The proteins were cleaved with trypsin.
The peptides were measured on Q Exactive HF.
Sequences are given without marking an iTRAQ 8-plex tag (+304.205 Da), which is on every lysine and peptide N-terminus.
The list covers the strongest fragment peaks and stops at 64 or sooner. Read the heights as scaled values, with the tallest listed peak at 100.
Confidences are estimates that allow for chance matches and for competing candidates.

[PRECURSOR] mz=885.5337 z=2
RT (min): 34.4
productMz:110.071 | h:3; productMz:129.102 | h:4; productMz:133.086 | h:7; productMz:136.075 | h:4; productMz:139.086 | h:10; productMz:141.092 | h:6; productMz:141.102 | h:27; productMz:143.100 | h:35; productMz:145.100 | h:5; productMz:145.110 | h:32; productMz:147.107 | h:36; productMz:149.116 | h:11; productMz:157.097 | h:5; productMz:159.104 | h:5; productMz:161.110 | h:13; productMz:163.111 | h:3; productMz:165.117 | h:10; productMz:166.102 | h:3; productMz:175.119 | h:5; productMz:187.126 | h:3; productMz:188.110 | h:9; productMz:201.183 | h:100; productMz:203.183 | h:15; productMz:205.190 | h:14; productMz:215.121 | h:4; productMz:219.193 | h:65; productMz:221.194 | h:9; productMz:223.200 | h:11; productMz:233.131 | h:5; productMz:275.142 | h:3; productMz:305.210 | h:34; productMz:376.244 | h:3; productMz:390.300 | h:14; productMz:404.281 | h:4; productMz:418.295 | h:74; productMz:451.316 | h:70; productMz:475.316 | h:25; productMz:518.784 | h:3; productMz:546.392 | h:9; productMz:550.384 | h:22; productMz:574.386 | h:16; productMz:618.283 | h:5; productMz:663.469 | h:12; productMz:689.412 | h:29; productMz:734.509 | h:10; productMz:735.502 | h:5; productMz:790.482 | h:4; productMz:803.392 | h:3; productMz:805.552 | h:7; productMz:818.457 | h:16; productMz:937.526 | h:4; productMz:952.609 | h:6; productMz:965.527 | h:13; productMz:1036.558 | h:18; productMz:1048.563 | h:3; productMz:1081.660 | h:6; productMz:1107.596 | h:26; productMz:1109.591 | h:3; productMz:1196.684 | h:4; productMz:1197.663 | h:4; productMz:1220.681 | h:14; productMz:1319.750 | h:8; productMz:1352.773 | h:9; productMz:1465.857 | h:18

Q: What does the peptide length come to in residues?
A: Peptide length = 11 residues.

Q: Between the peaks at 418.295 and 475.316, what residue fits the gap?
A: Spacing 57.021 -> glycine (G), residue mass 57.021.

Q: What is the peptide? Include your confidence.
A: IGVDEFAALVK
Confidence: near certain, 99%

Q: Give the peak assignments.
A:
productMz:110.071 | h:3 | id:n/a; productMz:129.102 | h:4 | id:int. GV-CO; productMz:133.086 | h:7 | id:n/a; productMz:136.075 | h:4 | id:n/a; productMz:139.086 | h:10 | id:n/a; productMz:141.092 | h:6 | id:n/a; productMz:141.102 | h:27 | id:n/a; productMz:143.100 | h:35 | id:n/a; productMz:145.100 | h:5 | id:n/a; productMz:145.110 | h:32 | id:n/a; productMz:147.107 | h:36 | id:n/a; productMz:149.116 | h:11 | id:n/a; productMz:157.097 | h:5 | id:int. GV; productMz:159.104 | h:5 | id:n/a; productMz:161.110 | h:13 | id:n/a; productMz:163.111 | h:3 | id:n/a; productMz:165.117 | h:10 | id:n/a; productMz:166.102 | h:3 | id:n/a; productMz:175.119 | h:5 | id:n/a; productMz:187.126 | h:3 | id:n/a; productMz:188.110 | h:9 | id:n/a; productMz:201.183 | h:100 | id:n/a; productMz:203.183 | h:15 | id:n/a; productMz:205.190 | h:14 | id:n/a; productMz:215.121 | h:4 | id:n/a; productMz:219.193 | h:65 | id:n/a; productMz:221.194 | h:9 | id:n/a; productMz:223.200 | h:11 | id:n/a; productMz:233.131 | h:5 | id:n/a; productMz:275.142 | h:3 | id:n/a; productMz:305.210 | h:34 | id:intact tag; productMz:376.244 | h:3 | id:n/a; productMz:390.300 | h:14 | id:a(1); productMz:404.281 | h:4 | id:n/a; productMz:418.295 | h:74 | id:b(1); productMz:451.316 | h:70 | id:y(1); productMz:475.316 | h:25 | id:b(2); productMz:518.784 | h:3 | id:n/a; productMz:546.392 | h:9 | id:a(3); productMz:550.384 | h:22 | id:y(2); productMz:574.386 | h:16 | id:b(3); productMz:618.283 | h:5 | id:n/a; productMz:663.469 | h:12 | id:y(3); productMz:689.412 | h:29 | id:b(4); productMz:734.509 | h:10 | id:y(4); productMz:735.502 | h:5 | id:n/a; productMz:790.482 | h:4 | id:n/a; productMz:803.392 | h:3 | id:n/a; productMz:805.552 | h:7 | id:y(5); productMz:818.457 | h:16 | id:b(5); productMz:937.526 | h:4 | id:a(6); productMz:952.609 | h:6 | id:y(6); productMz:965.527 | h:13 | id:b(6); productMz:1036.558 | h:18 | id:b(7); productMz:1048.563 | h:3 | id:n/a; productMz:1081.660 | h:6 | id:y(7); productMz:1107.596 | h:26 | id:b(8); productMz:1109.591 | h:3 | id:n/a; productMz:1196.684 | h:4 | id:y(8); productMz:1197.663 | h:4 | id:n/a; productMz:1220.681 | h:14 | id:b(9); productMz:1319.750 | h:8 | id:b(10); productMz:1352.773 | h:9 | id:y(10); productMz:1465.857 | h:18 | id:n/a

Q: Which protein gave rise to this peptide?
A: Parvalbumin (A0A3Q1H5W7), residues 98 to 108 (not unique: other genes encoding it, 2).

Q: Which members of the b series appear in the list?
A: b1, b2, b3, b4, b5, b6, b7, b8, b9 and b10.